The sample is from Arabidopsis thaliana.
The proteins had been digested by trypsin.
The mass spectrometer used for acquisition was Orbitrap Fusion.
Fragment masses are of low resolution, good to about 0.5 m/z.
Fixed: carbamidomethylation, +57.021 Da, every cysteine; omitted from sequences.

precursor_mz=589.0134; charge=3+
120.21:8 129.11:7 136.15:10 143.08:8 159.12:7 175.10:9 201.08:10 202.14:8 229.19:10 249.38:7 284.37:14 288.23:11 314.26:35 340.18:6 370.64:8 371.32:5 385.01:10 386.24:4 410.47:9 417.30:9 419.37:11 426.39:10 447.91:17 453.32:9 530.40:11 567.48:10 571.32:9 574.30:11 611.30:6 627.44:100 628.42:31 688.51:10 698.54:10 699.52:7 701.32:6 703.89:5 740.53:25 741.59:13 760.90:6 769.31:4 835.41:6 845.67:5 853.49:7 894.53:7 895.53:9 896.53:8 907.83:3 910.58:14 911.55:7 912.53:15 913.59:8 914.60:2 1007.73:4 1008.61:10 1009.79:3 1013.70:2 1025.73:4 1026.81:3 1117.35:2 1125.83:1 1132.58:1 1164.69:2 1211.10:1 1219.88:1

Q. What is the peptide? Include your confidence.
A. QIIDLGNTGLLPLEIR, probability 99%

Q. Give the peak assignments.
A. y1 (175.10), y2 (288.23), y3 (417.30), y4 (530.40), y5 (627.44), y5++ (314.26), y6 (740.53), y7 (853.49), y8 (910.58), y10 (1125.83), b9 (912.53), b10 (1025.73), b4-NH3 (453.32), b8-H2O++ (419.37), b9-H2O (894.53), b9-NH3 (895.53), b9-H2O++ (447.91), b10-NH3 (1008.61), y5 isotope (628.42), y6 isotope (741.59), y8 isotope (911.55), b9 isotope (913.59), b10-NH3 isotope (1009.79), b10 isotope (1026.81)